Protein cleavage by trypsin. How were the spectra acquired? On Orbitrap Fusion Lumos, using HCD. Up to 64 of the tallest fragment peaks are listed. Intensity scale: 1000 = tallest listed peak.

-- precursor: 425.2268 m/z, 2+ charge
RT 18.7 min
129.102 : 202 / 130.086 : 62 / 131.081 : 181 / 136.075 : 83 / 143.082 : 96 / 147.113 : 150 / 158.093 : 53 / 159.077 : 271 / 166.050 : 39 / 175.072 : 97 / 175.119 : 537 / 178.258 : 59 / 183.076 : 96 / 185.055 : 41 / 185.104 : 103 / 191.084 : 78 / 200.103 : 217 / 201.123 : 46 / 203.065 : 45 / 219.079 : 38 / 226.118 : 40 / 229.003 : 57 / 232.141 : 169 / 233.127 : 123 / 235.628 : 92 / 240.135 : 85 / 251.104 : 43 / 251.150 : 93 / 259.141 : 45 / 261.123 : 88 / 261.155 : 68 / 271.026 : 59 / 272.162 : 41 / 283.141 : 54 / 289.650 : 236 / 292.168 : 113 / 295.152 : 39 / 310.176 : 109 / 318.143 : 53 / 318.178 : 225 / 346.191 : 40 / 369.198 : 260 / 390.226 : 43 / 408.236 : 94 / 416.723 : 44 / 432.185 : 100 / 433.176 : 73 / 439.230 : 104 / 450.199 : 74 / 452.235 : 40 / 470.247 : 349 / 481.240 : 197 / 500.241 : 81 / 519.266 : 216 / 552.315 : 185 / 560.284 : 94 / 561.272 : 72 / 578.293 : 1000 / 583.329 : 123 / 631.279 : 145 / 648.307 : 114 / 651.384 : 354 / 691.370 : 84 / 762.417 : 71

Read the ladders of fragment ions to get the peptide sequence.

The 2+ precursor ion, m/z 425.2268, has neutral mass 848.439 Da.

The y series goes from the C-terminus, and its starting value is water plus a proton (19.018):
y1 147.113: +128.095 = K
y2 261.155: +114.042 = N
y3 318.178: +57.023 = G
y4 481.240: +163.062 = Y
y5 578.293: +97.053 = P
y6 691.370: +113.077 = L/I
y7 762.417: +71.047 = A
Interval from the last y ion to the full peptide (MH+): 87.03 = S

b series, read from the N-terminus, beginning at a proton (1.007):
b2 159.077: +158.070 = a gap that could be A + S, or G + T
b3 272.162: +113.085 = L/I

This spectrum was matched to SAIPYGNK, which has a computed mass of 848.439 Da. Caveat: nothing in these steps tells L from I.

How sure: 99%
What each peak is: y5 at 578.293, b2 at 159.077, y5++ at 289.650, y3 at 318.178, y1-H2O at 129.102, y4 at 481.240, a2 at 131.081, y1 at 147.113, internal PYGN at 432.185, y6 at 691.370, Y immonium at 136.075, y5-NH3 at 561.272, y7 at 762.417, y2 at 261.155, y1-NH3 at 130.086, internal PYG at 318.143, b3 at 272.162, y6++ at 346.191